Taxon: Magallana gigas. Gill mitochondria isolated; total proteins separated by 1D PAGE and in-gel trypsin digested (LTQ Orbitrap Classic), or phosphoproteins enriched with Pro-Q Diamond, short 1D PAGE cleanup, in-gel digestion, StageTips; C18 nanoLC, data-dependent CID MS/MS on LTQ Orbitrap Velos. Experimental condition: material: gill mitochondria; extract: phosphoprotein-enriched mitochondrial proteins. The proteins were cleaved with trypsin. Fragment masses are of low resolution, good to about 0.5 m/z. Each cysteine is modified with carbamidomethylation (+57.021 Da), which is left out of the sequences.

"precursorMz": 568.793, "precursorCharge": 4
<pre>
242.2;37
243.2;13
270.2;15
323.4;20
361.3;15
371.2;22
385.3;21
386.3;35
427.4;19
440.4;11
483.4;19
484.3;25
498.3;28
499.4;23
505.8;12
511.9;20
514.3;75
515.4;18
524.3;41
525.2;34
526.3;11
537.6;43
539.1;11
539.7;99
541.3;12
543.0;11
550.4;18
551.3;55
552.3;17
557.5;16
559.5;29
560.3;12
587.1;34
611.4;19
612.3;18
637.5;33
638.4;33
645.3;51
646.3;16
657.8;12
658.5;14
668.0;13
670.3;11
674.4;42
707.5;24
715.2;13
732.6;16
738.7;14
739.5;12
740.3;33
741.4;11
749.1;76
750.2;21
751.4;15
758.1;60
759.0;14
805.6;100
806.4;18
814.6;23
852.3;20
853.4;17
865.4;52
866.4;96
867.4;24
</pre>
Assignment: AGELSEEEIDKIVTIMQNPR
How sure: 90%
Also possible: none found
Elemental formula: C96H162N26O35S
Monoisotopic mass: 2271.1417 Da
Share of listed intensity explained: 27%
Bond coverage: 8 of 19
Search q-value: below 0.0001
Observed mass: 2271.143 Da
Assignments:
386.3 y3
514.3 y4
645.3 y5
323.4 y5^2+
371.2 b4
587.1 b6
537.6 b10^2+
707.5 b13^2+
758.1 b14^2+
814.6 b15^2+
740.3 y6-H2O
657.8 y11^2+ or b12^2+
515.4 y4 isotope
646.3 y5 isotope
741.4 y6-H2O isotope